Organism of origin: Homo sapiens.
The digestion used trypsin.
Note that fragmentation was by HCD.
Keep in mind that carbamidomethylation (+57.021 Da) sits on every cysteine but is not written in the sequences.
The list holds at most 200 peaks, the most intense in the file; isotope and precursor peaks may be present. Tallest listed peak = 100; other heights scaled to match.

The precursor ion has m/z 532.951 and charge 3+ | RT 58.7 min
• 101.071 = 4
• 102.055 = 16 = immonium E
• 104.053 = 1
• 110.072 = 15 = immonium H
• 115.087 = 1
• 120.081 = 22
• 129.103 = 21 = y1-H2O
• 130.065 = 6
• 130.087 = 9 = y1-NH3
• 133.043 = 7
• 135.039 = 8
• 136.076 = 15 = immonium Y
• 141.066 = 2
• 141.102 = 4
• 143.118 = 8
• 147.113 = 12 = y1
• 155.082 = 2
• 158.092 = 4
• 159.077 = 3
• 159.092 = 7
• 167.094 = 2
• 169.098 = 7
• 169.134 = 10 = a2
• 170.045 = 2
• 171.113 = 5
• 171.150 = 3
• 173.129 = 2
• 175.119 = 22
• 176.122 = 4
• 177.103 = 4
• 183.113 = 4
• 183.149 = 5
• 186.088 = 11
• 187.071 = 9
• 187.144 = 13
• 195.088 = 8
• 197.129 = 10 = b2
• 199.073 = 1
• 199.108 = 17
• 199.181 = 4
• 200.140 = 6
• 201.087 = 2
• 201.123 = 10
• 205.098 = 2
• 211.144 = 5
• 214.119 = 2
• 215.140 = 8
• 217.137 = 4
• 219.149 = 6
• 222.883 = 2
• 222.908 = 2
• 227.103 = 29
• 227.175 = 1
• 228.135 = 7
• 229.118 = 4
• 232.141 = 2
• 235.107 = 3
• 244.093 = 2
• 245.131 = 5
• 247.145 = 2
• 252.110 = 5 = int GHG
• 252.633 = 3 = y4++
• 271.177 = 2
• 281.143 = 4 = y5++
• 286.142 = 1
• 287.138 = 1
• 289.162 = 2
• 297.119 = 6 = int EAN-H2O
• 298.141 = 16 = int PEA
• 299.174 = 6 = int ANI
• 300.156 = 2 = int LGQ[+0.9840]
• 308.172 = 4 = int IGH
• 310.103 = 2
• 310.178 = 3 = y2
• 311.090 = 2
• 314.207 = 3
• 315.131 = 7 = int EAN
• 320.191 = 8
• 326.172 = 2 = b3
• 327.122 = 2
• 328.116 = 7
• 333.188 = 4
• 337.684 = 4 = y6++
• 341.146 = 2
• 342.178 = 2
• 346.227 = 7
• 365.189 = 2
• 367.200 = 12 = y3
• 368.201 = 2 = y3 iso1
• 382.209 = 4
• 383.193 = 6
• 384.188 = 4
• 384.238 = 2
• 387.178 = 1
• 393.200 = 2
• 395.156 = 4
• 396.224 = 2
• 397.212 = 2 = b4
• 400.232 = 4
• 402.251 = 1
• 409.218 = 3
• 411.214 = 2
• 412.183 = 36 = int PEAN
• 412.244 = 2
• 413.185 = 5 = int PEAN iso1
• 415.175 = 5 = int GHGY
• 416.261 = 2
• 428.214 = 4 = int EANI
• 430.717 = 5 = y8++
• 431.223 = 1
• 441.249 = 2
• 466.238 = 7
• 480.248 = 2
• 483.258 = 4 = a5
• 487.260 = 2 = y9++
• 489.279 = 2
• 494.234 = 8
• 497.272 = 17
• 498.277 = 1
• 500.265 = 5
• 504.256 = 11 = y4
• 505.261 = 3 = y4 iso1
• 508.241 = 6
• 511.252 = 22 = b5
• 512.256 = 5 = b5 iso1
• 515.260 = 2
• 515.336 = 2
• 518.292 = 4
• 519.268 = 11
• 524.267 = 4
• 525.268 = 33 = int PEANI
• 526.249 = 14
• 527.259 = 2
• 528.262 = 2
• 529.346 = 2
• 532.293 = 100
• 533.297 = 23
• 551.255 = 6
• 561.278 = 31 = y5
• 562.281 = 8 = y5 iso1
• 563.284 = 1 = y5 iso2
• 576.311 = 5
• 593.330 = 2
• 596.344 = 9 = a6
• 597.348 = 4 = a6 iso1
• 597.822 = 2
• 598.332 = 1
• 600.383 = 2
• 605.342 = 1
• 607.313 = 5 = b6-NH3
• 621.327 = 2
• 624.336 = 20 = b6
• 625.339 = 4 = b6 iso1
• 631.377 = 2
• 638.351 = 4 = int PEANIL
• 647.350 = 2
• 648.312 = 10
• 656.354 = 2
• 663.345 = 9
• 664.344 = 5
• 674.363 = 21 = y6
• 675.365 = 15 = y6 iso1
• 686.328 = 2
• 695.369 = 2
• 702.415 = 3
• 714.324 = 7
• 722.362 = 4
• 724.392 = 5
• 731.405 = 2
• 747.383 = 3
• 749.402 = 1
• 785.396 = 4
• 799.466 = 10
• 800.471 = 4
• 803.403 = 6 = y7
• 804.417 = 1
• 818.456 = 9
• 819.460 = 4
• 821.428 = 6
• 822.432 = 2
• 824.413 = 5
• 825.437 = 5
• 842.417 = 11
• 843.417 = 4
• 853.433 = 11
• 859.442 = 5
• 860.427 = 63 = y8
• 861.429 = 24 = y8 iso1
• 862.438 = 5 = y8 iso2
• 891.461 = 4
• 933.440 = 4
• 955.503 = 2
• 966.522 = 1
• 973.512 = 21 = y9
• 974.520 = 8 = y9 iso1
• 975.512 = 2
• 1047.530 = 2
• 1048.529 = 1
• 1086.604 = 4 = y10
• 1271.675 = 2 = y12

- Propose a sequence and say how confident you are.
  VPEANILGQ[+0.9840]IGHGYK
Conf.: confident, 99%

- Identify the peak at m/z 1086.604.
  The peak at m/z 1086.604 belongs to y10, i.e. the last 10 residues (ILGQIGHGYK), charge 1+.

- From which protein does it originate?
  Short/branched chain specific acyl-CoA dehydrogenase, mitochondrial (ACADSB, P45954), residues 270 to 284.

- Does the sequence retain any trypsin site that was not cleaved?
  It has none.